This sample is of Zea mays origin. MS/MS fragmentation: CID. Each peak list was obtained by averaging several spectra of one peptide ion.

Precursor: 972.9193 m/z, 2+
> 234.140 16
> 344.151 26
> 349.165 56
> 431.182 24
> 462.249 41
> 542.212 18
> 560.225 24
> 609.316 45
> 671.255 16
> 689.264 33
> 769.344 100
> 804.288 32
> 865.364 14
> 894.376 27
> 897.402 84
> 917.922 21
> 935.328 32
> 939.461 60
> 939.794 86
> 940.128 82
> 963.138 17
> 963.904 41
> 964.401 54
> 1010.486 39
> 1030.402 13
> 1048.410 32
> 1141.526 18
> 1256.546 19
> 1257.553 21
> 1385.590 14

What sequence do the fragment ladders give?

With m/z 972.9193 and charge 2+, the precursor has a neutral mass of 1943.824 Da.

y ladder, starting at 19.018 for water plus a proton, read from the C-terminus:
y2 234.140: +215.122 = a gap that could be K + S
y3 349.165: +115.025 = D
y4 462.249: +113.084 = L/I
y5 609.316: +147.067 = F
y ion 769.344: +160.028 = a gap that could be C + G
y ion 897.402: +128.058 = Q
y ion 1010.486: +113.084 = L/I
y ion 1141.526: +131.040 = M
y ion 1256.546: +115.020 = D
y ion 1385.590: +129.044 = E
Beyond the last y ion, up to the whole peptide (MH+): 559.24 = an unresolved gap

Stepping through the b ions from the N-terminus, beginning from a proton (1.007):
b ion 344.151: +343.144 = an unresolved gap
b ion 431.182: +87.031 = S
b ion 560.225: +129.043 = E
b ion 689.264: +129.039 = E
b ion 804.288: +115.024 = D
b ion 935.328: +131.040 = M
b ion 1048.410: +113.082 = L/I

These steps get as far as <343.144>SEEDMLQ<160.028>FLD<215.122>, leaving the gaps open. L stands for leucine or isoleucine, which have the same mass.

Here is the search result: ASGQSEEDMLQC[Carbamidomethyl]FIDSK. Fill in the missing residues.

343.144 Da is ASGQ, whose residues add up to 343.149.
160.028 Da is C[Carbamidomethyl], whose residues add up to 160.031.
215.122 Da is SK, whose residues add up to 215.127.
Calculated mass 1943.824 Da; observed 1943.824 Da.

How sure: firm
Explained peaks:
y2+	234.140
y3+	349.165
y4+	462.249
y5+	609.316
y6+	769.344
y7+	897.402
y8+	1010.486
y9+	1141.526
y10+	1256.546
y11+	1385.590
y14++	865.364
b4+	344.151
b5+	431.182
b6+	560.225
b7+	689.264
b8+	804.288
b9+	935.328
b10+	1048.410
b6-H2O+	542.212
b7-H2O+	671.255
b10-H2O+	1030.402
p-H2O++	963.904
p-NH3++	964.401
y10+ M+1	1257.553